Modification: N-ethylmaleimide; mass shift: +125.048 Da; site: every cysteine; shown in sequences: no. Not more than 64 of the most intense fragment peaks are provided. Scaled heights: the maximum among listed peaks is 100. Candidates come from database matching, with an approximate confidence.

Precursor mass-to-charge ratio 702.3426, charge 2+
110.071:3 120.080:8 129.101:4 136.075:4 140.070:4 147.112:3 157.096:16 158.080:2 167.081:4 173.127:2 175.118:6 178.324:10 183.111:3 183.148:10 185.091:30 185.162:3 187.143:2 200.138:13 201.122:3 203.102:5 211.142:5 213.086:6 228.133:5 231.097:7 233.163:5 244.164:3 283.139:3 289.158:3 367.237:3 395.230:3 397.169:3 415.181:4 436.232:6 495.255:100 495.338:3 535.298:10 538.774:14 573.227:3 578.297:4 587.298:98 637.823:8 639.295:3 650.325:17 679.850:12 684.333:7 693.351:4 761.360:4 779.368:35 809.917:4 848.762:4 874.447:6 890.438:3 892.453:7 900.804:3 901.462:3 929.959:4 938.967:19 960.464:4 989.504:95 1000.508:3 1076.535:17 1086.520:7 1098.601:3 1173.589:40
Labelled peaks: 120.080: immonium F; 157.096: int PS-CO; 167.081: int PS-H2O; 175.118: y(1); 183.148: int PI-CO; 185.091: int PS; 203.102: a(2); 211.142: int PI; 213.086: b(2)-H2O; 231.097: b(2); 289.158: y(2); 395.230: int PSPI; 397.169: b(4)-H2O; 415.181: b(4); 436.232: y(3); 495.255: y(8) 2+; 535.298: y(4); 538.774: y(9) 2+; 578.297: y(10)-H2O 2+; 587.298: y(10) 2+; 637.823: y(11) 2+; 639.295: int PSPIED; 650.325: y(5); 761.360: y(6)-H2O; 779.368: y(6); 874.447: y(7)-H2O; 892.453: y(7); 989.504: y(8); 1076.535: y(9); 1173.589: y(10)
Leading candidate: ETPSPIEDVFNR
Chance of being right: 65%
Other candidates: ETPSPLEDVFNR 35%
Leucine and isoleucine cannot be told apart here.
Neutral mass: 1402.671 Da

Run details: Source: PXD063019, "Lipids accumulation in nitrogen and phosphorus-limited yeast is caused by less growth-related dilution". The study covers Yarrowia lipolytica and Rhodotorula toruloides. Recorded for this sample: strain: IFO0880; material: cells; method: label-free data-dependent acquisition, Orbitrap Fusion Lumos. Digest: trypsin. Tandem mass spectra were obtained by HCD.